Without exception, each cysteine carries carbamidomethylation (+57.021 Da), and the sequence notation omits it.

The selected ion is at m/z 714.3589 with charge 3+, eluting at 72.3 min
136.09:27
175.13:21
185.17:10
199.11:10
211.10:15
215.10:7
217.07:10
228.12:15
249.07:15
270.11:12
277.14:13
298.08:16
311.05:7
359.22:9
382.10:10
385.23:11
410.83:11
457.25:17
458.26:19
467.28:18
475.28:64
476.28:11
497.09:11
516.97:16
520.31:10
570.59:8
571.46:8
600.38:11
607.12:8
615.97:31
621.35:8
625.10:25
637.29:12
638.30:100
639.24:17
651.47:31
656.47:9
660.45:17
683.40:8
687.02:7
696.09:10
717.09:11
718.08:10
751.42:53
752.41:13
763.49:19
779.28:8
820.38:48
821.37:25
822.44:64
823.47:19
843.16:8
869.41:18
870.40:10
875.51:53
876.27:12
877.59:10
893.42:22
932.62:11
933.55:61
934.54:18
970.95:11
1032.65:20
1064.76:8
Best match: RGLDTGYGLVDTAAIYGNER (prob. 99%)
Modified residues: none
Elemental formula: C92H145N27O32
Calculated mass: 2140.0549 Da
Precursor mass error: -0.0 ppm
Share of listed intensity explained: 70%
Cleavages seen: 11 of 19
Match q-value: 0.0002
Observed mass: 2140.055 Da
Order not fixed by the main ion series: R1-G6, D11-T12, G17-E19
Assignments: 175.13 -> y1+; 475.28 -> y4+; 638.30 -> y5+; 751.42 -> y6+; 822.44 -> y7+; 893.42 -> y8+; 600.38 -> b6+; 763.49 -> b7+; 820.38 -> b8+; 410.83 -> b8++; 933.55 -> b9+; 467.28 -> b9++; 1032.65 -> b10+; 516.97 -> b10++; 625.10 -> b12++; 660.45 -> b13++; 696.09 -> b14++; 457.25 -> y4-H2O+; 458.26 -> y4-NH3+; 875.51 -> y8-H2O+; 615.97 -> b12-H2O++; 651.47 -> b13-H2O++; 687.02 -> b14-H2O++; 136.09 -> Y immonium; 476.28 -> y4+ M+1; 639.24 -> y5+ M+1; 821.37 -> b8+ M+1; 823.47 -> y7+ M+1; 934.54 -> b9+ M+1

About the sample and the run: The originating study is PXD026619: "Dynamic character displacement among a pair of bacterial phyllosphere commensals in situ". Species in the dataset: Rhizobium sp. Leaf68 and Sphingomonas sp. Leaf257. Enzyme used for proteolysis: trypsin. Recorded with HCD fragmentation (instrument: Orbitrap Fusion). Fragment masses are of low resolution, good to about 0.5 m/z.